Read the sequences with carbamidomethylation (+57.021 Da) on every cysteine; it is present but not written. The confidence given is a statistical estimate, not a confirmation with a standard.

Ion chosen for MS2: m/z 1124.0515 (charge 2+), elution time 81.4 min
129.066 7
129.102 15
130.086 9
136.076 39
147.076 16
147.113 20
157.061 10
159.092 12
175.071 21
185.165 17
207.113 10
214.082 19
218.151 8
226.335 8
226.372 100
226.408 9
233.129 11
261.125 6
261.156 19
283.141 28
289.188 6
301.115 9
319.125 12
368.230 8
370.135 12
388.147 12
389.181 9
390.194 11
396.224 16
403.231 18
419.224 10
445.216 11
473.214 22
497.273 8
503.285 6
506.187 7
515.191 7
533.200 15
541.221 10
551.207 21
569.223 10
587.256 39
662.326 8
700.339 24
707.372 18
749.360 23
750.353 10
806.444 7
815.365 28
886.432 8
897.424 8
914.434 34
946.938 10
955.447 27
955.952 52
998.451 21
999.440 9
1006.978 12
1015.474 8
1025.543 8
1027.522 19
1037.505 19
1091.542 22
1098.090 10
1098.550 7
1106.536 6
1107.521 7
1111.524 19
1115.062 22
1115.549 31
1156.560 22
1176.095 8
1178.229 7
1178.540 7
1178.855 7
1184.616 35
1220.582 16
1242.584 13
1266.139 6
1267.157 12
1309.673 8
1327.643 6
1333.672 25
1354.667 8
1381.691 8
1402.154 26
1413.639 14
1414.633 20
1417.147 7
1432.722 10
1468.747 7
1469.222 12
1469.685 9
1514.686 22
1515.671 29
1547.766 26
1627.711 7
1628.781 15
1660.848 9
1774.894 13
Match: LGEHNIEVLEGNEQFINAAK + a sodium ion in place of a proton (+21.982 Da) (site open)
Est. probability: 40%
Peak assignments:
129.102	y1-H2O
130.086	y1-NH3
147.113	y1
218.151	y2
289.188	y3
301.115	internal EGN
403.231	y4
815.365	b7
886.432	y16-NH3++
897.424	b8-NH3
914.434	b8
1006.978	b18-NH3++
1015.474	b18++
1027.522	b9
1091.542	y10
1115.062	prec-H2O++
1115.549	prec-NH3++
1156.560	b10
1220.582	y11
1327.643	b12
1333.672	y12
1432.722	y13

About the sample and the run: Sample origin: Homo sapiens. Recorded for this sample: strain: HUVEC; material: endothelial cell lysate; extract: EZH2 immunoprecipitate. Digested with trypsin. Acquisition details: instrument Orbitrap Exploris 240, fragmentation HCD.